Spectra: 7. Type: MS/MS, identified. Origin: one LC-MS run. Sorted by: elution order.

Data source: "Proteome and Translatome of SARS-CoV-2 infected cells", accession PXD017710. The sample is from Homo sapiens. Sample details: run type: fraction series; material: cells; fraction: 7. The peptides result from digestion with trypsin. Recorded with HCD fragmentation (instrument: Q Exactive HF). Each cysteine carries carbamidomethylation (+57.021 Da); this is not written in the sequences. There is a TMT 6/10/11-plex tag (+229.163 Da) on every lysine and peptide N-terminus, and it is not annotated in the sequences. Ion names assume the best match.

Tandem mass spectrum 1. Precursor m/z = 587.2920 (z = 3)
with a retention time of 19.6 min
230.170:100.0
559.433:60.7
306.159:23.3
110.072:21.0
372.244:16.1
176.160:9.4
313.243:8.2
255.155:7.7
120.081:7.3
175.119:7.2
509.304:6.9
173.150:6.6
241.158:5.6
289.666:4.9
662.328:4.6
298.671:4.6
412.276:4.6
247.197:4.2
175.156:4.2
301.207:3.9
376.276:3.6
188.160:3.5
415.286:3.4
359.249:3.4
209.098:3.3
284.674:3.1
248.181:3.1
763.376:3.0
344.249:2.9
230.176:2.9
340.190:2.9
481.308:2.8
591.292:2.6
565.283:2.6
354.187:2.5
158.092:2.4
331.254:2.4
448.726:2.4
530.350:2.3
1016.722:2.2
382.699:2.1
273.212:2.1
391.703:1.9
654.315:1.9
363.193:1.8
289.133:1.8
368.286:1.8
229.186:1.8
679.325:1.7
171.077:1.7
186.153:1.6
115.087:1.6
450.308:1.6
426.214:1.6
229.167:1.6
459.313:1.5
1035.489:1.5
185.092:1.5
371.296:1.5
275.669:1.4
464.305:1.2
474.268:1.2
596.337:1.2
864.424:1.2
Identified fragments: 110.07 = imm H, 158.09 = y1-NH3+, 175.12 = y1+, 230.17 = tag ion, 255.16 = b3++, 273.21 = a1+, 289.13 = y2-NH3+, 289.67 = b4-H2O++, 298.67 = b4++, 301.21 = b1+, 306.16 = y2+, 344.25 = a2+, 354.19 = b5-H2O++, 363.19 = b5++, 372.24 = b2+, 382.70 = b6-H2O++, 391.70 = b6++, 448.73 = b7++, 481.31 = a3+, 509.30 = b3+, 591.29 = y5+, 596.34 = b4+, 662.33 = y6+, 763.38 = y7+, 864.42 = y8+, 1035.49 = y10+
ID: AAHSEGNTTAGLDMR
Reliability: high, 99%
Theoretical neutral mass: 1758.8522 Da; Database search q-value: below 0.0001; Neutral mass: 1758.854 Da

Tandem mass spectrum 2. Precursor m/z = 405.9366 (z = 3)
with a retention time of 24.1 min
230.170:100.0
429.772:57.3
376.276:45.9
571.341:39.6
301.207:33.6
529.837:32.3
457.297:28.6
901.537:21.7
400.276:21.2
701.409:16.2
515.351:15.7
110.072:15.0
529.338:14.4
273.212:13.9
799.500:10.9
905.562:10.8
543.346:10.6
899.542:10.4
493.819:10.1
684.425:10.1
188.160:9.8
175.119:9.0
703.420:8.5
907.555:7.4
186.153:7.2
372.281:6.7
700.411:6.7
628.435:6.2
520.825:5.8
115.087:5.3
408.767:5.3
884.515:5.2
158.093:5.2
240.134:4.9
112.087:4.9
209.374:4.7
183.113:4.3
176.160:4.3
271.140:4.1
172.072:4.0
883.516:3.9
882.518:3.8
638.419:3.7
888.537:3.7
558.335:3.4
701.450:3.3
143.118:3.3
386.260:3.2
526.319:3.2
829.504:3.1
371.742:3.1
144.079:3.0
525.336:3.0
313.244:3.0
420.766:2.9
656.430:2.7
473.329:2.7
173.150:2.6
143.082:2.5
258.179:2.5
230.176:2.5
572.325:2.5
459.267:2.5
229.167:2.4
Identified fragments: 112.09 = imm R-NH3, 230.17 = tag ion, 258.18 = y2-NH3++, 271.14 = int VGN, 273.21 = a1+, 301.21 = b1+, 371.74 = y4-NH3++, 372.28 = a2+, 376.28 = y1+, 400.28 = b2+, 408.77 = y5++, 420.77 = b6++, 457.30 = b3+, 515.35 = y2-NH3+, 543.35 = a4+, 571.34 = b4+, 628.44 = y3-NH3+, 656.43 = a5+, 684.43 = b5+, 799.50 = y5-NH3+
ID: AVGNLRK
Reliability: high, 99%
Theoretical neutral mass: 1214.7865 Da; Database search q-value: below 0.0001; Neutral mass: 1214.788 Da

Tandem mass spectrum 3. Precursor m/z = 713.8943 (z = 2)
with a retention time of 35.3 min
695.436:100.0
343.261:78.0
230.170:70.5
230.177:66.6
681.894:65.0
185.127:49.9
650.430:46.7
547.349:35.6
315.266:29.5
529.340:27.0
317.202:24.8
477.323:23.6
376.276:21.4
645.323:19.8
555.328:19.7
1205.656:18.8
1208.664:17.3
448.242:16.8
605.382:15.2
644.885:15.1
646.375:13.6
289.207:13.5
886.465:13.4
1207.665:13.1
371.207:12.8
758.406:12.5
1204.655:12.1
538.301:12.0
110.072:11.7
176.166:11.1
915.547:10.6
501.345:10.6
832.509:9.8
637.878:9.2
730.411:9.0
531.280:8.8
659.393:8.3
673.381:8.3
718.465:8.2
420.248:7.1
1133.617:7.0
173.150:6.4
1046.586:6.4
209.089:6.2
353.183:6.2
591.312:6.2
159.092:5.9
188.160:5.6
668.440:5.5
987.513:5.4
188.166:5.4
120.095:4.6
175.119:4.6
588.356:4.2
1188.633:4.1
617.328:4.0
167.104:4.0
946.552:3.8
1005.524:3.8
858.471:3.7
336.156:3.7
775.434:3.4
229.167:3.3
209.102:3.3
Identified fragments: 230.17 = tag ion, 289.21 = a1+, 317.20 = b1+, 376.28 = y1+, 420.25 = a2+, 448.24 = b2+, 477.32 = y2+, 531.28 = b3-CH4SO+, 588.36 = y3-NH3+, 605.38 = y3+, 645.32 = b4-CH4SO+, 681.89 = precursor-CH4SO++, 718.47 = y4+, 758.41 = b5-CH4SO+, 832.51 = y5+, 886.47 = b6-CH4SO+, 915.55 = y6-CH4SO+, 987.51 = b7-CH4SO+, 1046.59 = y7-CH4SO+
ID: SMM(ox)NLQTK
Reliability: fairly high, 90%
Theoretical neutral mass: 1425.7726 Da; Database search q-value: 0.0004; Neutral mass: 1425.774 Da

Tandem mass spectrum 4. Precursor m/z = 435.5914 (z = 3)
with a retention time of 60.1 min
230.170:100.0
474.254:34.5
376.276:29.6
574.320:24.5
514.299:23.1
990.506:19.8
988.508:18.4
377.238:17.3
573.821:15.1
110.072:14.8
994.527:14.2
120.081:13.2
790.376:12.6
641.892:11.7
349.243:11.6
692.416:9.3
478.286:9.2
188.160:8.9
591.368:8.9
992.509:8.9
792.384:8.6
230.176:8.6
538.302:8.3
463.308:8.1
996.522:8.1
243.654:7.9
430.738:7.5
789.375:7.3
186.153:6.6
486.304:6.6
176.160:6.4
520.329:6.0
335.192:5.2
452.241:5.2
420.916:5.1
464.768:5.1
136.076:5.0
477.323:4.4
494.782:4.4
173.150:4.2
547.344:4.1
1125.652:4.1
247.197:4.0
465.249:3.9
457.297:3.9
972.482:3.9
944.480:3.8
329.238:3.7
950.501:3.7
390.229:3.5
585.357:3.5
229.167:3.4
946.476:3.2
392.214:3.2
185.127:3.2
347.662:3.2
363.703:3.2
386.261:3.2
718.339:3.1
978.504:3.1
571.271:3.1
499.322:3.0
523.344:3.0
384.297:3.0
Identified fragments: 230.17 = tag ion, 329.24 = b1+, 376.28 = y1+, 457.30 = b2+, 463.31 = y2+, 585.36 = b3+, 591.37 = y3+
ID: VQQEQSK
Reliability: fairly high, 90%
Theoretical neutral mass: 1303.7502 Da; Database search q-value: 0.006; Neutral mass: 1303.752 Da

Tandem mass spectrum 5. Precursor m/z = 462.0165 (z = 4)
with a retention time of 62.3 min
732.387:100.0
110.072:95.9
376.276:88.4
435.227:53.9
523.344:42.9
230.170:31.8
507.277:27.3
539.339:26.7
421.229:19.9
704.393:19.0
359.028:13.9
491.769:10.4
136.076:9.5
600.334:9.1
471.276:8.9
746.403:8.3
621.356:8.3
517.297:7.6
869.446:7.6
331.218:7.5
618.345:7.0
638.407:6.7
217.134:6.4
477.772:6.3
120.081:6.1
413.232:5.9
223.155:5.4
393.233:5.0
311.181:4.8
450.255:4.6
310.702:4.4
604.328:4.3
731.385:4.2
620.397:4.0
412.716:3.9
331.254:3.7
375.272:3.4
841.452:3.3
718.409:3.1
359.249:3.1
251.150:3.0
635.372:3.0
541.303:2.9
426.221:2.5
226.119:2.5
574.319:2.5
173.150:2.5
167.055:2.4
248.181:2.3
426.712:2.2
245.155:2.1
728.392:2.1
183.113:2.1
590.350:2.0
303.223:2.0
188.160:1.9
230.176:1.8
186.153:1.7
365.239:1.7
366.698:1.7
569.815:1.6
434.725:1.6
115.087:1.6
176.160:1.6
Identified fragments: 110.07 = imm H, 120.08 = imm F, 136.08 = imm Y, 223.16 = int HI-CO, 226.12 = int PQ, 230.17 = tag ion, 251.15 = int HI, 310.70 = y3++, 359.25 = y1-NH3+, 365.24 = a1+, 376.28 = y1+, 393.23 = b1+, 426.22 = b6-H2O++, 426.71 = b6-NH3++, 435.23 = b6++, 450.26 = b2+, 491.77 = b7++, 507.28 = b3+, 523.34 = y2+, 541.30 = b8++, 569.82 = b9++, 604.33 = b4+, 620.40 = y3+, 704.39 = a5+, 732.39 = b5+, 841.45 = a6+, 869.45 = b6+
ID: YGGPQHIVGSPFK
Reliability: high, 99%
Theoretical neutral mass: 1844.0350 Da; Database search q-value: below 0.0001; Neutral mass: 1844.037 Da

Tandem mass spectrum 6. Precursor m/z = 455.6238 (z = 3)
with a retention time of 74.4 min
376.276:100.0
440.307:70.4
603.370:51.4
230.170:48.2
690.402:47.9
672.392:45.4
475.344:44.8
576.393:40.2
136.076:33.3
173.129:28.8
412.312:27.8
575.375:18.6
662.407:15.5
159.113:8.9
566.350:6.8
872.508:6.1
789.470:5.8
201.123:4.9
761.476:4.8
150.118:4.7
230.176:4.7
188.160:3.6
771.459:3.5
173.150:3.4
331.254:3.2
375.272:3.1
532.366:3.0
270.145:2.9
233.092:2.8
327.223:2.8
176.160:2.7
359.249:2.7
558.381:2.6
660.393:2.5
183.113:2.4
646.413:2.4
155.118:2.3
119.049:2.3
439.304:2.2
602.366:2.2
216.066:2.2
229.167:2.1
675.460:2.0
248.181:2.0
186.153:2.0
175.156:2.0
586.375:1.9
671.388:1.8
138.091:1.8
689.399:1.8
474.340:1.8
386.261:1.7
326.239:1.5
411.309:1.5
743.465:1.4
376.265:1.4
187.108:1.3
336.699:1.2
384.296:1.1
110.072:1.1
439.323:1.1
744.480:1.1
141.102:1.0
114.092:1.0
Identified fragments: 136.08 = imm Y, 159.11 = int SV-CO, 173.13 = int VT-CO, 183.11 = int VT-H2O, 187.11 = int SV, 201.12 = int VT, 230.17 = tag ion, 327.22 = b1+, 359.25 = y1-NH3+, 376.28 = y1+, 412.31 = a2+, 440.31 = b2+, 475.34 = y2+, 558.38 = y3-H2O+, 575.38 = a3+, 576.39 = y3+, 603.37 = b3+, 662.41 = a4+, 672.39 = b4-H2O+, 675.46 = y4+, 690.40 = b4+, 744.48 = y5-H2O+, 761.48 = a5+, 771.46 = b5-H2O+, 789.47 = b5+, 872.51 = b6-H2O+
ID: PLYSVTVK
Reliability: high, 99%
Theoretical neutral mass: 1363.8481 Da; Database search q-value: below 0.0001; Neutral mass: 1363.850 Da

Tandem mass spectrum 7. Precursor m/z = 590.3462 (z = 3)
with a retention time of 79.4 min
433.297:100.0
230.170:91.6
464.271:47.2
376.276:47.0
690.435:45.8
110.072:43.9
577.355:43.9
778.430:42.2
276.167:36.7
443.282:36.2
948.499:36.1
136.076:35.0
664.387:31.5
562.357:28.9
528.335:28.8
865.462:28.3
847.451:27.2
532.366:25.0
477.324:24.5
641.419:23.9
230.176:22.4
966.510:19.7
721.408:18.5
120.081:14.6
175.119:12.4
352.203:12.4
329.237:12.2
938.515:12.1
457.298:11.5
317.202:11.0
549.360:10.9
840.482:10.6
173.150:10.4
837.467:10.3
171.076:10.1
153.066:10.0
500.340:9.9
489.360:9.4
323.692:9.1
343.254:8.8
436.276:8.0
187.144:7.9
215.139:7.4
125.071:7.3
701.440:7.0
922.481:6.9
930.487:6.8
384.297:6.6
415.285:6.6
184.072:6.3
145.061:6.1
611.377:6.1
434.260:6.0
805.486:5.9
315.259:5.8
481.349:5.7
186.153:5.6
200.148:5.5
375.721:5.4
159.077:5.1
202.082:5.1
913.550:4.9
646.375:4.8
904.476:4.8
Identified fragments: 120.08 = imm F, 145.06 = int SG, 159.08 = int TG, 184.07 = int SGG-H2O, 187.14 = int TI-CO, 202.08 = int SGG, 215.14 = int TI, 230.17 = tag ion, 317.20 = b1+, 376.28 = y1+, 415.29 = y2-H2O+, 433.30 = y2+, 436.28 = a2+, 464.27 = b2+, 532.37 = y3+, 549.36 = a3+, 577.36 = b3+, 646.38 = b4-H2O+, 664.39 = b4+, 690.44 = y5+, 721.41 = b5+, 778.43 = b6+, 837.47 = a7+, 847.45 = b7-H2O+, 865.46 = b7+, 938.52 = a8+, 948.50 = b8-H2O+, 966.51 = b8+
ID: SFISGGSTITGVGK
Reliability: high, 99%
Theoretical neutral mass: 1768.0136 Da; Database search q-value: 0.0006; Neutral mass: 1768.017 Da